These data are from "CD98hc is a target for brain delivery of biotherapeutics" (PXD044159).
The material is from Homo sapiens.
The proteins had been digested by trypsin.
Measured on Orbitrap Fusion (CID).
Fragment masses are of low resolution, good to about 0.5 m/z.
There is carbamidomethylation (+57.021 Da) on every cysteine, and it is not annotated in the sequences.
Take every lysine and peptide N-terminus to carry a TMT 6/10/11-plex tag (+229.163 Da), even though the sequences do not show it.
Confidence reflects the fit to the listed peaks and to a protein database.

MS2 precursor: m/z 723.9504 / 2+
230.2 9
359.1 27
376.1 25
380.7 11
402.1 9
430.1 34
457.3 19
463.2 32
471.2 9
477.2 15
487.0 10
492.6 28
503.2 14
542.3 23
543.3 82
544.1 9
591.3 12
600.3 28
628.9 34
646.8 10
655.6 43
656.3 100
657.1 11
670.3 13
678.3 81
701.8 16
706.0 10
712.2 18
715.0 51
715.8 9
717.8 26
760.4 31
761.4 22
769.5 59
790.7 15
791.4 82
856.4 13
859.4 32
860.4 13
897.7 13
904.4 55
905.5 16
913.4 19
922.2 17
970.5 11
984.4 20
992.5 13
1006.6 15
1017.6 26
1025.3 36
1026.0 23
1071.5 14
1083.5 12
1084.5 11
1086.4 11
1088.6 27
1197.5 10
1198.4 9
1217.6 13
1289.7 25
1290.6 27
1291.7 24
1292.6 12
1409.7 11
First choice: EALIISNTK
Reliability: confident
Mods: only the fixed ones; Theoretical neutral mass: 1445.8859 Da; Bonds covered: 8 of 8; Taxon: Homo sapiens; Residues whose order the peaks leave open: none
Fragment ions:
b1 359.1
y1 376.1
a2 402.1
b2 430.1
y2 477.2
b3 543.3
y3 591.3
b4 656.3
b4 iso1 657.1
y4 678.3
precursor-H2O²⁺ 715.0
b5 769.5
y5 791.4
b6 856.4
y6 904.4
y6 iso1 905.5
b7 970.5
y7 1017.6
b8 1071.5
y8 1088.6